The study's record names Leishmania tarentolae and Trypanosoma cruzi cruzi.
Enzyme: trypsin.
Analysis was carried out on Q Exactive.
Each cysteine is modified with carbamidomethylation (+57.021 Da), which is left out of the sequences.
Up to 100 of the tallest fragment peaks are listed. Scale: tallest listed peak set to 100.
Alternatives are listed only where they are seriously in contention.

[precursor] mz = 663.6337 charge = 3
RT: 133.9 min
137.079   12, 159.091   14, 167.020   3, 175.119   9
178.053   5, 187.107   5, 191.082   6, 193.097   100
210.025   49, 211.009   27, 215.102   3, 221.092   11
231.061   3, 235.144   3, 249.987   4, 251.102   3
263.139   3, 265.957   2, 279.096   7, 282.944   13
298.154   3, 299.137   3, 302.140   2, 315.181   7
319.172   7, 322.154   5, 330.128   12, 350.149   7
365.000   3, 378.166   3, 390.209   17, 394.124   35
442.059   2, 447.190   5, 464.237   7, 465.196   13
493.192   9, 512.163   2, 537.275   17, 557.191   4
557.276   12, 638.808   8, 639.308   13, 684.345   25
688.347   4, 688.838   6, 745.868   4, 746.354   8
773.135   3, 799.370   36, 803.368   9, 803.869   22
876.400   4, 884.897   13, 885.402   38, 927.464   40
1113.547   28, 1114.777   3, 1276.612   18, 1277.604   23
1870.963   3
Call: GYYDDVYWKDFFAGSR 99%
Modified residues: none
Monoisotopic mass: 1987.8741 Da
Precursor error: +2.6 ppm
Share of listed intensity explained: 68%
Backbone bonds with an ion: 12 of 15
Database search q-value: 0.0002
Measured neutral mass: 1987.879 Da
Fragment assignments:
159.091 W immonium
175.119 y1
187.107 DV-28 internal
193.097 a2
215.102 DV internal
221.092 b2
231.061 DD internal
235.144 VY-28 internal
251.102 YD-28 internal
263.139 VY internal
279.096 YD internal
315.181 WK internal
319.172 y3
322.154 YW-28 internal
330.128 DDV internal
350.149 YW internal
378.166 DVY internal
390.209 y4
394.124 YDD internal
464.237 y8^2
493.192 YDDV internal
537.275 y5
557.191 YYDD internal
557.276 y9^2
638.808 y10^2
639.308 y10^2 13C
684.345 y6
688.347 y11^2
799.370 y7
803.368 y13^2
884.897 y14^2
927.464 y8
1113.547 y9
1276.612 y10
1277.604 y10 13C